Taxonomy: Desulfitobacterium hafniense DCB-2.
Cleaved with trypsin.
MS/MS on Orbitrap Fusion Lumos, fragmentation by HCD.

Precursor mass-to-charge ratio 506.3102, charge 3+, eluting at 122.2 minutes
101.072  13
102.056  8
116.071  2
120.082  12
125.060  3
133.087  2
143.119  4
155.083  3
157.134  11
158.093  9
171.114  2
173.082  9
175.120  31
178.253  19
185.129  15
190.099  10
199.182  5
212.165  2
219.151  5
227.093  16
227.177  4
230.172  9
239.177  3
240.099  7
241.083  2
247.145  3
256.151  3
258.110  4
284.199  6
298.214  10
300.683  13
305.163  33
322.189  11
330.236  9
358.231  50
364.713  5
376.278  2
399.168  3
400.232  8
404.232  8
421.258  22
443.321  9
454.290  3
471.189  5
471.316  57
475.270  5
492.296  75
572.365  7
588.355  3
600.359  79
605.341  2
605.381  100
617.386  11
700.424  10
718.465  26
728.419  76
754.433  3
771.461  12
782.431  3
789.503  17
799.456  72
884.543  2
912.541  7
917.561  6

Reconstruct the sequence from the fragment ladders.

The precursor at m/z 506.3102 with charge 3+ has a neutral mass of 1515.909 Da.

Beginning at water plus a proton (19.018), read the y ions from the C-terminus:
y1 175.120: +156.102 = R
y2 322.189: +147.069 = F
y3 421.258: +99.069 = V
y4 492.296: +71.038 = A
y5 605.381: +113.085 = L/I
y6 718.465: +113.084 = L/I
y7 789.503: +71.038 = A
y8 917.561: +128.058 = Q
Remainder from the last y ion to MH+: 599.36 = a gap, left open

The b ions, taken from the N-terminus, build up from a proton (1.007):
b1 358.231: +357.224 = Q with the terminal +229.16
b2 471.316: +113.085 = L/I
b3 600.359: +129.043 = E
b4 728.419: +128.060 = Q
b5 799.456: +71.037 = A
b6 912.541: +113.085 = L/I

The sequence assigned to this spectrum is [+229.1629]-QLEQAILAVFR, and its computed mass is 1515.898 Da. The steps do not tell L from I, so the letters chosen there are not shown by the ladders.

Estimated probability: 99%
Fragment ions: 101.072: immonium Q, 102.056: immonium E, 120.082: immonium F, 143.119: internal AV-CO, 157.134: internal AI-CO, 158.093: y1-NH3, 171.114: internal AV, 175.120: y1, 185.129: internal AI, 199.182: internal IL-CO, 219.151: internal VF-CO, 227.177: internal IL, 230.172: cleaved tag, 240.099: internal EQ-H2O, 247.145: internal VF, 258.110: internal EQ, 284.199: internal LAV, 298.214: internal AIL, 305.163: y2-NH3, 322.189: y2, 330.236: a1, 358.231: b1, 404.232: y3-NH3, 421.258: y3, 443.321: a2, 454.290: b2-NH3, 471.316: b2, 475.270: y4-NH3, 492.296: y4, 572.365: a3, 588.355: y5-NH3, 600.359: b3, 605.381: y5, 700.424: a4, 718.465: y6, 728.419: b4, 771.461: a5, 782.431: b5-NH3, 789.503: y7, 799.456: b5, 884.543: a6, 912.541: b6, 917.561: y8